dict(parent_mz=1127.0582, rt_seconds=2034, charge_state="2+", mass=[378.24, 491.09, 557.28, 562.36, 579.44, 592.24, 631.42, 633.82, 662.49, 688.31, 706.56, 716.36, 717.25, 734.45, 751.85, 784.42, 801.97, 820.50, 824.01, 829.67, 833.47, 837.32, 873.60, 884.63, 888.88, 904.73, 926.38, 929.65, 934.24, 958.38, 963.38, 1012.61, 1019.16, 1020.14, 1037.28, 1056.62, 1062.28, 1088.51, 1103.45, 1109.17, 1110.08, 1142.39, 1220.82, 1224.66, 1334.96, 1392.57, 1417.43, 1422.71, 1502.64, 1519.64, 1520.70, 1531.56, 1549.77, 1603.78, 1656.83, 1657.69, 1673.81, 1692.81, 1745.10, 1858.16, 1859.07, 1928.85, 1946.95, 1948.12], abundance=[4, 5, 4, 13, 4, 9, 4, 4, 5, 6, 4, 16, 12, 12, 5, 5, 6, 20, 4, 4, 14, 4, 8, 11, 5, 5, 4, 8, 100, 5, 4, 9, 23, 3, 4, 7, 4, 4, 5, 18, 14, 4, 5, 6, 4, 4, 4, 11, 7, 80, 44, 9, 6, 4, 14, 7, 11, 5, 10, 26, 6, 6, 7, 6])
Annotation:
- y3+, 378.24
- y5+, 562.36
- b6-H2O+, 579.44
- a7+, 706.56
- b7-H2O+, 716.36
- b7+, 734.45
- y8+, 833.47
- b9-H2O+, 884.63
- y17++, 934.24
- b10-H2O+, 1012.61
- y19++, 1019.16
- y13+, 1422.71
- y14-NH3+, 1502.64
- y14+, 1519.64
- y14+ 13C, 1520.70
- b14+, 1549.77
- b15-NH3+, 1603.78
- y15+, 1656.83
- y15+ 13C, 1657.69
- b16-H2O+, 1673.81
- b19-H2O+, 1928.85
- b19+, 1946.95
- b19+ 13C, 1948.12
Call: ESGLPLHPAQNFEEAAALAC[Carbamidomethyl]K
Confidence: high
Other candidates: none in contention
Mods: carbamidomethylation on C20 | Monoisotopic mass: 2252.0896 Da | Cleavages seen: 10 of 20 | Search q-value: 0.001 | Source protein: Succinate--CoA ligase [ADP-forming] subunit beta, mitochondrial (Tb10.6k15.3250, Q38AM2) | Organism: Trypanosoma brucei | Stretches of unproven order: E1-S2, G3-L4, P5-L6, A9-E13, A17-L18, C20-K21

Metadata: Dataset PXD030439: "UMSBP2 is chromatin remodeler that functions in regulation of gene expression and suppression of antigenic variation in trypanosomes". The sample was taken from Trypanosoma brucei. Experimental condition: material: cell lysate; treatment: affinity pull-down with TbUMSBP2 bait; extract: high-salt eluate, SDS-PAGE gel band, tryptic digest. Enzymatic digestion was performed using trypsin. Mass spectrometer LTQ Orbitrap, fragmentation CID. The fragment scans are low resolution (about ±0.5 m/z).